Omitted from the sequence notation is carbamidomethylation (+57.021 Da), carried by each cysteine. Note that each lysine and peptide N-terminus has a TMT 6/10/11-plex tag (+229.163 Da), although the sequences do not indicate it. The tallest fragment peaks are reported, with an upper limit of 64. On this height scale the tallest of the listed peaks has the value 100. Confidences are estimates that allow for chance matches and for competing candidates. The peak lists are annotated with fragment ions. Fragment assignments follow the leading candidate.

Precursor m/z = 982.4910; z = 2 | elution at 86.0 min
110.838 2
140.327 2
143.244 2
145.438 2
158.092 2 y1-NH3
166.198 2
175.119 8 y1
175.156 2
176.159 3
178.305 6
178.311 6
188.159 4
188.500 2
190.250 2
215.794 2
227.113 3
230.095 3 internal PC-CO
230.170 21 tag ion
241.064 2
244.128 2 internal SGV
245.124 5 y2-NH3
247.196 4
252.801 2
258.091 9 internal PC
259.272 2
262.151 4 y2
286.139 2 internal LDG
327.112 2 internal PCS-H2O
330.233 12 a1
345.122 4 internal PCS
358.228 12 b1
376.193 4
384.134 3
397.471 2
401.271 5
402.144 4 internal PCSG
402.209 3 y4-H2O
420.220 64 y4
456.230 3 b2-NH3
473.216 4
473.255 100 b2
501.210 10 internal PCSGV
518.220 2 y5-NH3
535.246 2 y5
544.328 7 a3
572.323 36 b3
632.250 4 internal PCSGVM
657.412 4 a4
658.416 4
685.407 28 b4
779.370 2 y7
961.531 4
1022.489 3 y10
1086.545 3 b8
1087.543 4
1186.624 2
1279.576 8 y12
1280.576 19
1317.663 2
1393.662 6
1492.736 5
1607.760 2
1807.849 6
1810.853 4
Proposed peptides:
1) QDVLPCSGVMLDGTSR	99%
Modifications: only the fixed ones | Error: -1.6 ppm | Backbone bonds with an ion: 11 of 15 | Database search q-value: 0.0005 | Protein match: Alcohol dehydrogenase 6A (class V) (Adh6a, E9Q5Z6) | Residues: 115-130 | Protein's organism: Mus musculus | Order not fixed by the main ion series: P5-C6, S7-G8, M10-L11, G13-T14

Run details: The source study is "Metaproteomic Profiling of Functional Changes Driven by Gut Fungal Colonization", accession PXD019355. Sample: Mus musculus. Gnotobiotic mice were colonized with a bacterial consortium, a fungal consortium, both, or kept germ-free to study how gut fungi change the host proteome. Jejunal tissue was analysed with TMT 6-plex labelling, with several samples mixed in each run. Conditions of this sample: material: jejunal tissue. Proteins were proteolysed with trypsin. Instrument: Orbitrap Fusion Lumos; fragmentation: HCD.